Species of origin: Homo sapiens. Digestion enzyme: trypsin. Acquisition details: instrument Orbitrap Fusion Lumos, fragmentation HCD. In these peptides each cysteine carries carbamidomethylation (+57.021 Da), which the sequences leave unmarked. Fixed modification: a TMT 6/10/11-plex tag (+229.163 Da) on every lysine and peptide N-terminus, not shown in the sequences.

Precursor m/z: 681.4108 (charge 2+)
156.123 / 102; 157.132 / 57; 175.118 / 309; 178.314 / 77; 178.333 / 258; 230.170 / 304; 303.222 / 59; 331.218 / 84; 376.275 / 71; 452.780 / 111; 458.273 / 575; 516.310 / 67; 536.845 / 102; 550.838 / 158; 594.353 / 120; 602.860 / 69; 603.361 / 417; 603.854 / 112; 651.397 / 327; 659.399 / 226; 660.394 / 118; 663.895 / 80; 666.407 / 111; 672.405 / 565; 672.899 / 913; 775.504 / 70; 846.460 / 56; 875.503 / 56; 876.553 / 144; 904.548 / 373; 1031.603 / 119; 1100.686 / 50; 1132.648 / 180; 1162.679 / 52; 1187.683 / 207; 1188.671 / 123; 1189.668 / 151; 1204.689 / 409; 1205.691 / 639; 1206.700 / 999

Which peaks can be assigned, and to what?
672.899 (prec-NH3++); 458.273 (y4); 672.405 (prec-H2O++); 904.548 (b4); 175.118 (y1); 230.170 (cleaved tag); 1187.683 (b7); 550.838 (b6++); 876.553 (a4); 594.353 (b7++); 1031.603 (y7); 452.780 (b4++); 331.218 (b1); 775.504 (b3); 516.310 (y7++); 303.222 (a1); 1100.686 (b6)

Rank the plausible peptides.
1. TSKEPVSR (0.90)

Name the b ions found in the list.
b1, b3, b4, b6 and b7.